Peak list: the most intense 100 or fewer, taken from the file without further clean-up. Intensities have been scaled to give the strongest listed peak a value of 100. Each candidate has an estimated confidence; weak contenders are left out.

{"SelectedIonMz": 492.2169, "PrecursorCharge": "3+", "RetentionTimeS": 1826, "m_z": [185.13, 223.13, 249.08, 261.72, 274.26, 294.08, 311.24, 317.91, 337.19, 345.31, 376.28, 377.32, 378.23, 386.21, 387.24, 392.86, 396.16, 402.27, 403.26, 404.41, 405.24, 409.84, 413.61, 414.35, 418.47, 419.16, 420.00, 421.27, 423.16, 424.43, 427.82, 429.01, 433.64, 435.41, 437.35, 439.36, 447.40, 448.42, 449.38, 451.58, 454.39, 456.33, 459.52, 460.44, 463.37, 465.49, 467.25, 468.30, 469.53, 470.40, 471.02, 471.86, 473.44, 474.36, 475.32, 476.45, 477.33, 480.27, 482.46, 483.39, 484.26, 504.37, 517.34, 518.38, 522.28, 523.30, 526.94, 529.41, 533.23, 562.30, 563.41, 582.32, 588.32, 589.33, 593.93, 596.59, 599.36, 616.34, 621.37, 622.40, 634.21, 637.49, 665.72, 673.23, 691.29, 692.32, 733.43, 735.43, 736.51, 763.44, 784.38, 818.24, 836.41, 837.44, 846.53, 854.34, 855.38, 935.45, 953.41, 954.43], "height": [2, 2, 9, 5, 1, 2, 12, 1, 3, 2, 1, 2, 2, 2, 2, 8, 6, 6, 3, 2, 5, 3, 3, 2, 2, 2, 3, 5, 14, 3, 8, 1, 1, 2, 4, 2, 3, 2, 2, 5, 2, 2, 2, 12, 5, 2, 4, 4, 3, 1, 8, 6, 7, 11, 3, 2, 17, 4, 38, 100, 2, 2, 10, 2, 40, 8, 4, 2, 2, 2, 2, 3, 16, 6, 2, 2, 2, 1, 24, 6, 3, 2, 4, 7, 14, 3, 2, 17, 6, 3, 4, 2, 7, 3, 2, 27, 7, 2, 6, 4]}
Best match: SGGSEDTGYVVEM[+15.9949]K
ID confidence: very high, 99%
Calculated mass: 1473.6293 Da
Mass error: -0.3 ppm
Bond coverage: 6 of 13
Protein's organism: Clostridioides difficile
Precursor neutral mass: 1473.629 Da
Residues the ladder does not order: S1-T7, M13-K14
Explained peaks:
294.08	y2
423.16	y3
522.28	y4
621.37	y5
311.24	y5 2+
784.38	y6
421.27	y7 2+
634.21	b7
691.29	b8
854.34	b9
953.41	b10
477.33	b10 2+
405.24	y3-H2O
673.23	b8-H2O
523.30	y4 isotope
622.40	y5 isotope
692.32	b8 isotope
855.38	b9 isotope
954.43	b10 isotope

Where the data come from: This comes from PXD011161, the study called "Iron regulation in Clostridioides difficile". The sample originates from Clostridioides difficile 050-P50-2011. Conditions of this sample: material: cells (cytoplasmic proteome); genotype: wild type; treatment: high iron; dose: 15 µM iron; time: exponential growth phase; medium: Clostridium difficile minimal medium (CDMM). The proteins underwent trypsin digestion. Acquired on LTQ Orbitrap Elite with CID. MS2 resolution: low (0.5 m/z tolerance).